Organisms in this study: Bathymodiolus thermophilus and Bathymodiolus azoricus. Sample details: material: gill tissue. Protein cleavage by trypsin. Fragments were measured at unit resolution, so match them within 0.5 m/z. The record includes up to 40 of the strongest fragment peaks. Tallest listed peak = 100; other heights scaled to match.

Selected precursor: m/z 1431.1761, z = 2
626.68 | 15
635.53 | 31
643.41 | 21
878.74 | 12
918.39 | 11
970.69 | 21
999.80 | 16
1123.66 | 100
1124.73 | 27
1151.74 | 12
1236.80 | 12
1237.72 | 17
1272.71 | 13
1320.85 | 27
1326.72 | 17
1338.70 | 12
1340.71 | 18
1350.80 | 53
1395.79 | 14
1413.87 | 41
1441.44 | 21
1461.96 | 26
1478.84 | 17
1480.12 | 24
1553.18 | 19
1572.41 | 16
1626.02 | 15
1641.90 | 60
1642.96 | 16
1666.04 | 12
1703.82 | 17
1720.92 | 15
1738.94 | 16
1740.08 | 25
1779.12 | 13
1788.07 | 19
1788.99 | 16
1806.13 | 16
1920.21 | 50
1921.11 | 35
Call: SVN(deam)GVNASVLDYYQNIGTSENPVYEK - more likely than not, 75%; else SVNGVN(deam)ASVLDYYQNIGTSENPVYEK - less likely, 10%
Precursor neutral mass: 2860.338 Da
Annotation (top candidate): {"635.53": "y5+", "643.41": "b7+", "878.74": "y7+", "1123.66": "y10+", "1124.73": "y10+ 13C", "1236.80": "y11+", "1350.80": "y12+", "1478.84": "y13+", "1641.90": "y14+", "1642.96": "y14+ 13C", "1720.92": "b16-H2O+", "1738.94": "b16+", "1920.21": "y16+", "1921.11": "y16+ 13C"}